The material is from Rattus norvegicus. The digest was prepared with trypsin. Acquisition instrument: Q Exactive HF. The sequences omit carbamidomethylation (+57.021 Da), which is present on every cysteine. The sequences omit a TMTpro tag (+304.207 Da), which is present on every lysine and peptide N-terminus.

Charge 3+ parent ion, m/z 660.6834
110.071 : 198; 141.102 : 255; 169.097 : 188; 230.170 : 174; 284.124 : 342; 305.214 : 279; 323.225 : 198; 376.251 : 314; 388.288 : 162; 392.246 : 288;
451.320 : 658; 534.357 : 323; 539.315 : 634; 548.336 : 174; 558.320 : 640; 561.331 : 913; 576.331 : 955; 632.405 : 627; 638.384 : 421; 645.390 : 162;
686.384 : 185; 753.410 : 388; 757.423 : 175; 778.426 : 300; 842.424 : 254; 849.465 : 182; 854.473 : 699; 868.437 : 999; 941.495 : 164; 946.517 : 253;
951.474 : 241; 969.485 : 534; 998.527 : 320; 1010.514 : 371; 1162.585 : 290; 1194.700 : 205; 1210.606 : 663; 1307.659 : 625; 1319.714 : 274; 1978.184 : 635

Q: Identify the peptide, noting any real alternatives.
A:
- SPSPPPDGSPAATPEIR	very high

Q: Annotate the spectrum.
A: b3 576.331, y8 854.473, y12 1210.606, b3-18 558.320, y13 1307.659, y10 998.527, b1 392.246, intact tag 305.214, y6 686.384, y7 757.423, a3 548.336

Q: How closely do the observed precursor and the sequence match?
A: With a calculated m/z of 660.6834, the error comes to 0.0 ppm.